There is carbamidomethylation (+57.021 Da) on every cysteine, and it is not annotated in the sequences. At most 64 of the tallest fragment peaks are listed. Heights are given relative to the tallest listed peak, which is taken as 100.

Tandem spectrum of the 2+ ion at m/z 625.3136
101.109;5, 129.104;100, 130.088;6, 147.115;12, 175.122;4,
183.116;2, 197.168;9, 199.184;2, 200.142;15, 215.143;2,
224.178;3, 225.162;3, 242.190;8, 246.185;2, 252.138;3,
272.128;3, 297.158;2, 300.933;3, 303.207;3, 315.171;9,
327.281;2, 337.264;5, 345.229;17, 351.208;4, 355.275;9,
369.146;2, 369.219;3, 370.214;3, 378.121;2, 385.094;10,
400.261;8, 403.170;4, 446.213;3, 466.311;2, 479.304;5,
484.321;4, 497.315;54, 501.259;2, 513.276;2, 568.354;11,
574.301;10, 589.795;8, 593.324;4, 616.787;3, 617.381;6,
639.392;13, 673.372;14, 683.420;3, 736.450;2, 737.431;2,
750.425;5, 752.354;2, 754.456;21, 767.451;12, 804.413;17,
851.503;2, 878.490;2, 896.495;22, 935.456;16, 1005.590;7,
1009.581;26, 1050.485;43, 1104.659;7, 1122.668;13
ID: AKDMMVNDGIR
Confidence in the match: near certain, 99%
Formula: C50H88N16O17S2
Theoretical neutral mass: 1248.5955 Da
Intensity explained: 27%
Backbone bonds with an ion: 8 of 10
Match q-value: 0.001
Specificity: one end was not made by the enzyme
Peak identities: 101.11: immonium K | 175.12: y1 | 183.12: b2-NH3 | 200.14: b2 | 297.16: b3-H2O | 315.17: b3 | 345.23: y3 | 378.12: int DMM | 446.21: b4 | 574.30: y5 | 589.80: y10 2+ | 673.37: y6 | 804.41: y7 | 935.46: y8 | 1050.49: y9

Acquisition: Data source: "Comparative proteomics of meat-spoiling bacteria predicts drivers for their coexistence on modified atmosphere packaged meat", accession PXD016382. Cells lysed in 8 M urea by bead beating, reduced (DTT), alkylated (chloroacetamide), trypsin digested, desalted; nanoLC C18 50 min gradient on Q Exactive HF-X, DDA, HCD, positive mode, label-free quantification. The sample: material: bacterial cells; medium: meat simulation medium; time: exponential growth phase. Digestion of the proteins employed trypsin. Spectra were acquired by HCD fragmentation; the instrument was Q Exactive HF-X.